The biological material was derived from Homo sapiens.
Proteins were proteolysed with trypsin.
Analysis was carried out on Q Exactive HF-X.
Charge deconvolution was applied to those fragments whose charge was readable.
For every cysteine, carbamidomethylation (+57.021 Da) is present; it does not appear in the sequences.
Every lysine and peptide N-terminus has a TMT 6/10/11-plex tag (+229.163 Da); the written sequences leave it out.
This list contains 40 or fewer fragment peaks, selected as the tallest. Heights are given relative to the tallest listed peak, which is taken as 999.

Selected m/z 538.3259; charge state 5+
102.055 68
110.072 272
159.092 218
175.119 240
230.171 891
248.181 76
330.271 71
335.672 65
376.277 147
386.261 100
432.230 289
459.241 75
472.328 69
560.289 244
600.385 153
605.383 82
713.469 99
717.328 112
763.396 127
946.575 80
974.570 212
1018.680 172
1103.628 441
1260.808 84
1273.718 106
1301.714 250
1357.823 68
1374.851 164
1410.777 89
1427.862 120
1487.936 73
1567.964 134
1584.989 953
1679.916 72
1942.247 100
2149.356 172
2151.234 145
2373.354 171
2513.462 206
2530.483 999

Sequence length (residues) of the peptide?
Number of residues: 14.

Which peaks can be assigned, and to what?
ion	m/z
y1 +R	175.119
y4 +EKK	1018.680
y6 +LE	1260.808
y7 +N	1374.851
y8 +L	1487.936
y9 +P	1584.989
y10 +K	1942.247
b2 +SD	432.230
b3 +Q	560.289
b5 +WK	1103.628
y7-17	1357.823
y9-17	1567.964
b8-17	1410.777
Imm-E	102.055
Imm-W	159.092
whole tag	230.171

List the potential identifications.
SDQWKPLNLEEKKR, very high, 99%